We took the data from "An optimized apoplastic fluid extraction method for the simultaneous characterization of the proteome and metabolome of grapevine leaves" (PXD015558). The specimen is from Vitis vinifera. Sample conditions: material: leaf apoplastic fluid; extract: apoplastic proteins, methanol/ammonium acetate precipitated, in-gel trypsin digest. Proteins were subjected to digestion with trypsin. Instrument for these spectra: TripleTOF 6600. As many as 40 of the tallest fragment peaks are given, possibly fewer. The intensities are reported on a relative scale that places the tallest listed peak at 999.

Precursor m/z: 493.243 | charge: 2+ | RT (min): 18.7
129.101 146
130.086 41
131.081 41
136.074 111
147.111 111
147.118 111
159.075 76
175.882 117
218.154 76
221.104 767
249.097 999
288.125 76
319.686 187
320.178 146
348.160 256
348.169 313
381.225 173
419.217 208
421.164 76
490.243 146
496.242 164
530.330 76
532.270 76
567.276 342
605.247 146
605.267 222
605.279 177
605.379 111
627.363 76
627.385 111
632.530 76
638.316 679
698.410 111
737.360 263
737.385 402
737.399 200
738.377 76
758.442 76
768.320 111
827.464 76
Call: [Gln->pyro-Glu]-QHVAADYAK
Certainty: confident, 99%
Other possibilities: -
Modified residues: cyclisation to pyroglutamate on the N-terminus
Elemental formula: C44H64N12O14
Monoisotopic mass: 984.4665 Da
Share of listed intensity explained: 68%
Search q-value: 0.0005
Order taken from the database: Q1-H2
Ions assigned: 129.10 [y1-H2O+], 130.09 [y1-NH3+], 136.07 [immonium Y], 147.11 [y1+], 218.15 [y2+], 221.10 [a2+], 249.10 [b2+], 320.18 [a3+], 348.17 [b3+], 381.23 [y3+], 419.22 [b4+], 490.24 [b5+], 496.24 [y4+], 567.28 [y5+], 605.27 [b6+], 638.32 [y6+], 737.39 [y7+], 738.38 [y7+ iso1], 768.32 [b7+]